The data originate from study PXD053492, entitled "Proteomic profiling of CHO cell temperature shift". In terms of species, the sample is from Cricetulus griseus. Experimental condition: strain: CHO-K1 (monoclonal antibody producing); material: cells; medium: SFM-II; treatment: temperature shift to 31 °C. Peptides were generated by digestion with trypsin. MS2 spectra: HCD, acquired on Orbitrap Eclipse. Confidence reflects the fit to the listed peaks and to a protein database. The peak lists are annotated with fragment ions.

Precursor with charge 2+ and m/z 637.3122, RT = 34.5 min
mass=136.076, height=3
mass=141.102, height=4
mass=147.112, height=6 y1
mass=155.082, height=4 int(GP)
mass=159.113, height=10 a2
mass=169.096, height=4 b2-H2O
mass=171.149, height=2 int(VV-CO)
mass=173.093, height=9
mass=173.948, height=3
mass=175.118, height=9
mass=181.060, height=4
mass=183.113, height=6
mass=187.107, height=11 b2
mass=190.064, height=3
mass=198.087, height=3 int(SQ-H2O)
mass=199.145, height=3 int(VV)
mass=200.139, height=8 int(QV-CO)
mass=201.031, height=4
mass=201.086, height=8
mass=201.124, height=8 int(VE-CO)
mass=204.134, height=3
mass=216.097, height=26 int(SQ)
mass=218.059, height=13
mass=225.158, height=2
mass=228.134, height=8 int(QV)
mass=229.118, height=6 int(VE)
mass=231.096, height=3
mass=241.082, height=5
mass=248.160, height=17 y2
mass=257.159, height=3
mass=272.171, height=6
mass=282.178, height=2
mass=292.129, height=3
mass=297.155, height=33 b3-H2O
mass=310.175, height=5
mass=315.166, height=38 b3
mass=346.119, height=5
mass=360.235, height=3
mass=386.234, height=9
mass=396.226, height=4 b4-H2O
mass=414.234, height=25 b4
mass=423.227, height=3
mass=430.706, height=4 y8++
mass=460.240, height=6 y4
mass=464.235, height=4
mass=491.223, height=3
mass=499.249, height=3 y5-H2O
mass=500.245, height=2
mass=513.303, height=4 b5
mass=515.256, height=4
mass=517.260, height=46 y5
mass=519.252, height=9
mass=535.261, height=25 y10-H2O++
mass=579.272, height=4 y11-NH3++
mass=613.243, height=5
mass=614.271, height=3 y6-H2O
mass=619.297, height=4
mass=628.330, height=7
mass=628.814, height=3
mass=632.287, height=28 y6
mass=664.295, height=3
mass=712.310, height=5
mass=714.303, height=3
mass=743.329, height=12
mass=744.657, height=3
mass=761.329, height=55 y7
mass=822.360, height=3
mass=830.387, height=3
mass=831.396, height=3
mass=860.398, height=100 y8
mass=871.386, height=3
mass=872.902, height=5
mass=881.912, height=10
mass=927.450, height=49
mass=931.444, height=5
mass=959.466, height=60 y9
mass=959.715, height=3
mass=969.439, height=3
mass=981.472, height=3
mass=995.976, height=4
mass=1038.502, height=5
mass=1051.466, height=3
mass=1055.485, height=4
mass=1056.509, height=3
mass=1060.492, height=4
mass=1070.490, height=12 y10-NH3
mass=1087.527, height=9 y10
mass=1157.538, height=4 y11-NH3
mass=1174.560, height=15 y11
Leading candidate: VSQVVEDGPDTK (prob. 0.99)
Theoretical neutral mass: 1272.6198 Da
Intensity explained: 66%
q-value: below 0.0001